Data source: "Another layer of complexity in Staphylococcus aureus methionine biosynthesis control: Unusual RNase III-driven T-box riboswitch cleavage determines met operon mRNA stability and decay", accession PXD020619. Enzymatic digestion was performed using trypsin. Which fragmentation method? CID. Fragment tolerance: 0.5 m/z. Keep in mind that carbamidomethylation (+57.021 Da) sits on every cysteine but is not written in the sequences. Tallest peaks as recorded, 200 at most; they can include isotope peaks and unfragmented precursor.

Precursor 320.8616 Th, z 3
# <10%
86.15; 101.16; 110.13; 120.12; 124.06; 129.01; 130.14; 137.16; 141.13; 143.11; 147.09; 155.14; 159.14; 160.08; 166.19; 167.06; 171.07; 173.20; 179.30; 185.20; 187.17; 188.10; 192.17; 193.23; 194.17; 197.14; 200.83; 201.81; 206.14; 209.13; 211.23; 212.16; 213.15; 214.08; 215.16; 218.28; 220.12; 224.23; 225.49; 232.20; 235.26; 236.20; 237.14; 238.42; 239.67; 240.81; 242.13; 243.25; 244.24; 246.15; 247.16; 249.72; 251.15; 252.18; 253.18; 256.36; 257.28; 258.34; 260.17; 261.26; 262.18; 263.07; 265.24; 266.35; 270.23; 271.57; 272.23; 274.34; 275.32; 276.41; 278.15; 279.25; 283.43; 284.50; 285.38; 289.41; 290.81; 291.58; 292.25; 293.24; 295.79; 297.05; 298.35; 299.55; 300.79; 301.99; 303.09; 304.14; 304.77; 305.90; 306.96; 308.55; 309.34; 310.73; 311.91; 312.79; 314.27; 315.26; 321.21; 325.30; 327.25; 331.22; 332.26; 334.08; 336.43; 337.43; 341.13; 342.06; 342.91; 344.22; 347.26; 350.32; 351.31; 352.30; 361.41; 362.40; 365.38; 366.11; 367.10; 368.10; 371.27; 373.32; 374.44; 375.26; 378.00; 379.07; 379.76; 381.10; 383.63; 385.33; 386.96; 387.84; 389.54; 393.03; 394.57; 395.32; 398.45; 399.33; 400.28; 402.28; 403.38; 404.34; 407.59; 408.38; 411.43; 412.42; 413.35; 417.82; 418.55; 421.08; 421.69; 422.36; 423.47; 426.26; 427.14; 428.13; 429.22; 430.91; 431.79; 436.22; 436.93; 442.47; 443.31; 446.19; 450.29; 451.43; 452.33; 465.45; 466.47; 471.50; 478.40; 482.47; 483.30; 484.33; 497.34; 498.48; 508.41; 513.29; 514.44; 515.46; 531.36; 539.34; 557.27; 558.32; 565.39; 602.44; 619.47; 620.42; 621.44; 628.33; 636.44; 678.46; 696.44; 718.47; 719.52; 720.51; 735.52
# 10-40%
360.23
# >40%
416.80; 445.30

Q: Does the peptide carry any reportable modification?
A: Yes; a heavy SILAC label on K10.

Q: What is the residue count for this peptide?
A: Peptide length = 10 residues.

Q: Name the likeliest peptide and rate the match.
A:
- AGIVHASIGK(+8) - 99%

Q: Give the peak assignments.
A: b2 (129.01) | b5²⁺ (239.67) | y6²⁺ (310.73) | y7²⁺ (360.23) | y8²⁺ (416.80) | y9-H2O²⁺ (436.22) | y9²⁺ (445.30) | y5 (483.30) | y5 13C (484.33) | y6 (620.42) | y6 13C (621.44)

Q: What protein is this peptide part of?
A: Large ribosomal subunit protein uL1 (rplA, A6QEJ0), residues 168 to 177.

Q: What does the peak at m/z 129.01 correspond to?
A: m/z 129.01 is assigned as b2, that is, the first 2 residues (AG), charge 1+.

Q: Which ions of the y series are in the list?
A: y5, y6, y7, y8 and y9.